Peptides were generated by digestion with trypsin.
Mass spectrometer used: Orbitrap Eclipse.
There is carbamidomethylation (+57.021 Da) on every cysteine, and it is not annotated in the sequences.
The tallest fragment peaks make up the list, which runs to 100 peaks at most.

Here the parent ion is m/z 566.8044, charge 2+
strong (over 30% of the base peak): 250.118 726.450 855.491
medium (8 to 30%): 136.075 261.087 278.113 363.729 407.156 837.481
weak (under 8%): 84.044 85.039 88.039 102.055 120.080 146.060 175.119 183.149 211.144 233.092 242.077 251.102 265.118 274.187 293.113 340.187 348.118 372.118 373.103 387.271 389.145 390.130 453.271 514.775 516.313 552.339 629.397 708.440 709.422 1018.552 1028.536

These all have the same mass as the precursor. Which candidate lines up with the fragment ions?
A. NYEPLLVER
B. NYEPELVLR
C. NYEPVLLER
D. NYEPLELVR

The answer is D, NYEPLELVR.

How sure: secure, 99%
Fragment matches:
  726.450 y6
  250.118 a2
  855.491 y7
  278.113 b2
  407.156 b3
  363.729 y6++
  261.087 b2-NH3
  136.075 imm. Y
  837.481 y7-H2O
  516.313 y4
  387.271 y3
  175.119 y1
  629.397 y5
  390.130 b3-NH3
  340.187 int(EPL)
  709.422 y6-NH3
  293.113 int(YE)
  453.271 int(PLEL)
  265.118 int(YE-CO)
  274.187 y2
  389.145 b3-H2O
  102.055 imm. E
  84.044 imm. E-H2O
  183.149 int(PL-CO)
  211.144 int(PL)
  1018.552 y8
  552.339 int(PLELV)
  708.440 y6-H2O